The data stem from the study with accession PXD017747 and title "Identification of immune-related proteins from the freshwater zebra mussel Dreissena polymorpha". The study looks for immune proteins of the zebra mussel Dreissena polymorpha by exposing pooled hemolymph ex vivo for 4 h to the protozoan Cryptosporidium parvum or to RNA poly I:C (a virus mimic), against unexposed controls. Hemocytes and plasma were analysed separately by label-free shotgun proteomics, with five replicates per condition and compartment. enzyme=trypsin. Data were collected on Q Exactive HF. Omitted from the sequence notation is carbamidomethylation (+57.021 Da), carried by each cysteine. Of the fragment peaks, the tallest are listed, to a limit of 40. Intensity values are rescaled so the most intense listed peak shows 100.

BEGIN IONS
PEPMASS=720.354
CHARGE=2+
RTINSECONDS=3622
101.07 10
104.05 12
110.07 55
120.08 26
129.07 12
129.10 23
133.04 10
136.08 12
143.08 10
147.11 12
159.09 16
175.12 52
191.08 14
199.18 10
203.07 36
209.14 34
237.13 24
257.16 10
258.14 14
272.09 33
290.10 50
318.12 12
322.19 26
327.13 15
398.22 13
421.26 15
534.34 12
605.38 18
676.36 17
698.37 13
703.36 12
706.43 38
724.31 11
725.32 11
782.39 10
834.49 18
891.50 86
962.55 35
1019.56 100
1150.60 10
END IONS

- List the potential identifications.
  SDSMGAGQTALVFR
How sure: very strong, 99%

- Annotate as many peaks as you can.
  [(175.12, "y1"), (322.19, "y2"), (421.26, "y3"), (534.34, "y4"), (605.38, "y5"), (706.43, "y6"), (834.49, "y7"), (891.50, "y8"), (962.55, "y9"), (1019.56, "y10"), (1150.60, "y11"), (203.07, "b2"), (290.10, "b3"), (272.09, "b3-H2O"), (129.07, "int GA"), (101.07, "Imm-Q"), (104.05, "Imm-M"), (120.08, "Imm-F")]

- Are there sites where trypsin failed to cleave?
  Missed sites: 0.

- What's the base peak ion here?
  At m/z 1019.56 the ion is y10, which denotes the last 10 residues (GAGQTALVFR), charge 1+.

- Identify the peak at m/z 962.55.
  Peak m/z 962.55 -> y9: the last 9 residues (AGQTALVFR), charge 1+.